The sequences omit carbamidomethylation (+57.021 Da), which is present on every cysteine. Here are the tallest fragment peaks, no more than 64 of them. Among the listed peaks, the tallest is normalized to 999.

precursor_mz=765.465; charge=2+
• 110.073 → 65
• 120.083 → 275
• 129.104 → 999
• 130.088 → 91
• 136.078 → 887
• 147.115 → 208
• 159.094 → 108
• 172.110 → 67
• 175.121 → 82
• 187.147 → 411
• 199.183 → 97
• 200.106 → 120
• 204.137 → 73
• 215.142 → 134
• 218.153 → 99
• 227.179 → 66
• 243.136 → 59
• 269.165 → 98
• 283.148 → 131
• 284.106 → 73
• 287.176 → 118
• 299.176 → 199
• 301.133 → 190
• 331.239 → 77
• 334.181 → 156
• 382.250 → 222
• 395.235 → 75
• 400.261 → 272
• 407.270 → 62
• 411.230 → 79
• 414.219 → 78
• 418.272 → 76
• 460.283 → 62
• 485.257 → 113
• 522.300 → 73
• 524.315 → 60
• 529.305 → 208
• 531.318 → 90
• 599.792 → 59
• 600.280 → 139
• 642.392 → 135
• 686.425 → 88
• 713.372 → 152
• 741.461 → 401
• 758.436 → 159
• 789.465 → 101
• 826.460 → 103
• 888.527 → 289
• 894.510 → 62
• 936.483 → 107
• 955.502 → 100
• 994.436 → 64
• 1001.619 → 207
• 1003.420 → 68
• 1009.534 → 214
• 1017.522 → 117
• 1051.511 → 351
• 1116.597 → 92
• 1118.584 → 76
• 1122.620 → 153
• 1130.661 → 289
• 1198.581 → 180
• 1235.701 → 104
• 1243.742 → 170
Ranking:
* GTKLELFPIAELAK (confident)
Modifications: none; Formula: C72H120N16O20; Calculated monoisotopic mass: 1528.8865 Da; Matched intensity: 46%; Backbone bonds with an ion: 11 of 13; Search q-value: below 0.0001; Residues the ladder does not order: G1-T2, P8-I9
Peak annotations: 129.104 [y1-H2O]; 741.461 [y7]; 888.527 [y8]; 1130.661 [y10]; 120.083 [immonium F]; 400.261 [b4]; 382.250 [b4-H2O]; 147.115 [y1]; 529.305 [b5]; 1001.619 [y9]; 1243.742 [y11]; 642.392 [b6]; 287.176 [b3]; 789.465 [b7]; 218.153 [y2]; 269.165 [b3-H2O]; 130.088 [y1-NH3]; 531.318 [y5]; 686.425 [y12²⁺]; 411.230 [int. PIAE]; 331.239 [y3]; 395.235 [b7²⁺]; 460.283 [y4]; 524.315 [int. PIAEL]

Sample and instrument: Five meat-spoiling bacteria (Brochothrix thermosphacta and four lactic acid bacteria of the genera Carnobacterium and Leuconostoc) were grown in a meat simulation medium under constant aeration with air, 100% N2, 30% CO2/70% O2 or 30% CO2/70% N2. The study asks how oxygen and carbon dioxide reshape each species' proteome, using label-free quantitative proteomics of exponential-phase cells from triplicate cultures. Sample details: material: bacterial cells; medium: meat simulation medium; time: exponential growth phase. Protease for the digest: trypsin. MS/MS on Q Exactive HF-X, fragmentation by HCD.